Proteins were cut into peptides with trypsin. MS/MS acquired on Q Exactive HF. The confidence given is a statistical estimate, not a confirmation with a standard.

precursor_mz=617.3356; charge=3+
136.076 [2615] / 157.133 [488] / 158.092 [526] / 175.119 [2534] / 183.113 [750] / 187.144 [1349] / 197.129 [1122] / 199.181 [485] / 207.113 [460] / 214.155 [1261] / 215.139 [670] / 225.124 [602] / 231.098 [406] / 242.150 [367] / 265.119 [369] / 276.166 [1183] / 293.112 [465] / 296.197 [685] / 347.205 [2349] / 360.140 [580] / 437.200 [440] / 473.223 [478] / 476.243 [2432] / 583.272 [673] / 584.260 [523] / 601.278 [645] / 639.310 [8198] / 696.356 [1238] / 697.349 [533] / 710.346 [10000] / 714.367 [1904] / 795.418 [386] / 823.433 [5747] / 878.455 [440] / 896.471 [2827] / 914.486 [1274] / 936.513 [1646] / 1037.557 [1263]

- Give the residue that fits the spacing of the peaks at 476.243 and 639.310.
  The match is tyrosine (Y): gap 163.067, residue mass 163.063.

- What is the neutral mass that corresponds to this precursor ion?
  The expression (m/z − 1.00728) × 3 evaluates to 1848.985 Da.

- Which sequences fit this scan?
  QLTEELVTLLAYEATR (secure)

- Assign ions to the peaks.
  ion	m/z
imm Y	136.076
y1-NH3	158.092
y1	175.119
int(LT-CO)	187.144
int(LT-H2O)	197.129
a2	214.155
int(LT)	215.139
b2-NH3	225.124
int(TE)	231.098
b2	242.150
int(YE-CO)	265.119
y2	276.166
int(YE)	293.112
y3	347.205
int(TEE)	360.140
int(LTEE)	473.223
y4	476.243
b5-H2O	583.272
b5-NH3	584.260
b5	601.278
y5	639.310
b6-H2O	696.356
b6-NH3	697.349
y6	710.346
b6	714.367
b7-H2O	795.418
y7	823.433
b8-H2O	896.471
b8	914.486
y8	936.513
y9	1037.557